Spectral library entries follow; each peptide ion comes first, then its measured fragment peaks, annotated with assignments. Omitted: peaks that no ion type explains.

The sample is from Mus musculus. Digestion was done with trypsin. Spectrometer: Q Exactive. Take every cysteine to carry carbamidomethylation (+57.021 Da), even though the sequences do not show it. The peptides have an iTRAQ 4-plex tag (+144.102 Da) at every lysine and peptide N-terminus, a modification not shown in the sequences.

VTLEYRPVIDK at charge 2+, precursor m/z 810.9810
136.08	9	imm Y
145.11	52	intact tag
169.13	5	int. PV-28
197.13	7	int. PV
216.18	14	a1
244.18	19	b1
291.21	100	y1
327.21	5	b2-18
344.18	5	int. TLE
345.23	16	b2
406.24	21	y2
425.24	7	int. PVID
430.31	8	a3
440.30	6	b3-18
458.31	17	b3
517.81	9	y7^2
519.33	14	y3
587.35	31	b4
715.45	33	y5
750.42	7	b5
801.98	5	parent-18^2
854.53	5	y6-17
878.52	5	a6
889.49	13	b6-17
906.52	9	b6
1034.61	18	y7
1163.65	7	y8
1276.74	7	y9
1330.75	26	b10
1377.79	16	y10
Reliability: high